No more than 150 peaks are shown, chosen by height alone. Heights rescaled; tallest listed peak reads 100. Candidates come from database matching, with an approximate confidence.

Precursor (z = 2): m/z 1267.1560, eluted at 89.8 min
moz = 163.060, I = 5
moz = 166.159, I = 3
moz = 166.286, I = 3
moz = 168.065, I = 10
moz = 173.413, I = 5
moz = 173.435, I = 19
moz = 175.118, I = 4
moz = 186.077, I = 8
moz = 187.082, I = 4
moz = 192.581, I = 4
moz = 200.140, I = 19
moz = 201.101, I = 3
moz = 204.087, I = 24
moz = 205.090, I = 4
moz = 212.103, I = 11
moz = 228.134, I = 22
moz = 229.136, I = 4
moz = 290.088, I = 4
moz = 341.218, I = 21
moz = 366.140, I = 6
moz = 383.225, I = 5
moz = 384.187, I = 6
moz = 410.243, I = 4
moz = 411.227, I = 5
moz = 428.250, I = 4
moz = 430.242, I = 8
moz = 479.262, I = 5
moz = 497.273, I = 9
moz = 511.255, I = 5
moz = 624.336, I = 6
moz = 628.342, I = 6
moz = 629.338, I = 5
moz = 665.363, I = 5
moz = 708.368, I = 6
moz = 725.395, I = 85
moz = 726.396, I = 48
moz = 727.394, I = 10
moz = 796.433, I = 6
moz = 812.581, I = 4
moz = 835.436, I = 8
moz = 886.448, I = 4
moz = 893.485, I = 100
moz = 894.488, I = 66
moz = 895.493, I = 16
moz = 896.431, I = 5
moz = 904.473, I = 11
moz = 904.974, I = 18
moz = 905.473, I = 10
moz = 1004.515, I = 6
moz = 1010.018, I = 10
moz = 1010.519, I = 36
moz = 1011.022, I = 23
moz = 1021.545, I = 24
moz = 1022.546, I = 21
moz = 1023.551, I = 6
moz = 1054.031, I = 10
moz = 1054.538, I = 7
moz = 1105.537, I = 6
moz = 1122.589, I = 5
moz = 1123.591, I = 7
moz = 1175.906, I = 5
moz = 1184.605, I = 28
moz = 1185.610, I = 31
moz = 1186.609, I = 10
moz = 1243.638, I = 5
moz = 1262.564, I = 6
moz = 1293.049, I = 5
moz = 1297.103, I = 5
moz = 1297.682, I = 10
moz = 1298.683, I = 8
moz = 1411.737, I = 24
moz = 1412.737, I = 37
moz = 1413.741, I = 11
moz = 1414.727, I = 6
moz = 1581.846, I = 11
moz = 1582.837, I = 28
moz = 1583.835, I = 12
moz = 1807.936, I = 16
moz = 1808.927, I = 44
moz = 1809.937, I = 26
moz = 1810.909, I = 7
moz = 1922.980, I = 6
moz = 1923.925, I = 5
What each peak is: 175.118 (y1); 200.140 (a2); 212.103 (internal PN); 228.134 (b2); 229.136 (b2+i); 341.218 (b3); 410.243 (b4-18); 411.227 (b4-17); 428.250 (b4); 430.242 (y4); 497.273 (b5-18); 511.255 (internal PEGIN); 624.336 (internal PEGINI); 628.342 (y6); 629.338 (y6+i); 708.368 (b7-18); 725.395 (y7); 726.396 (y7+i); 727.394 (y7+2i); 796.433 (y8); 893.485 (y9); 894.488 (y9+i); 895.493 (y9+2i); 904.473 (y17^2); 904.974 (y17^2+i); 905.473 (y17^2+2i); 1004.515 (y10-17); 1010.018 (y19^2); 1021.545 (y10); 1022.546 (y10+i); 1023.551 (y10+2i); 1122.589 (b11); 1184.605 (y11); 1185.610 (y11+i); 1186.609 (y11+2i); 1297.682 (y12); 1298.683 (y12+i); 1411.737 (y13); 1412.737 (y13+i); 1413.741 (y13+2i); 1414.727 (y13+3i); 1581.846 (y15); 1807.936 (y17); 1808.927 (b17); 1809.937 (b17+i)
Likeliest peptide: NLLSSPNPEGINIYQPAPPTGPTR
Conf.: firm
Alternative assignments: none close
Formula: C112H177N31O36
Precursor mass error: +0.1 ppm
Share of listed intensity explained: 73%
Backbone bonds with an ion: 16 of 23
Protein: F-box only protein 50 (Nccrp1, G3X9C2)
Position in protein: 95-118
Taxon: Mus musculus
Precursor neutral mass: 2532.297 Da
Residues the ladder does not order: N1-L2, P6-N7, P8-E9, G10-I11, P19-T20, G21-T23

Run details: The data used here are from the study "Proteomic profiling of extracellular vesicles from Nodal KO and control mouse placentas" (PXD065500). Organism of origin: Mus musculus. Sample details: material: placental extracellular vesicles; time: embryonic day 10.5; extract: size exclusion chromatography EVs, gel band. Enzyme: trypsin. Spectrometer: Orbitrap Fusion.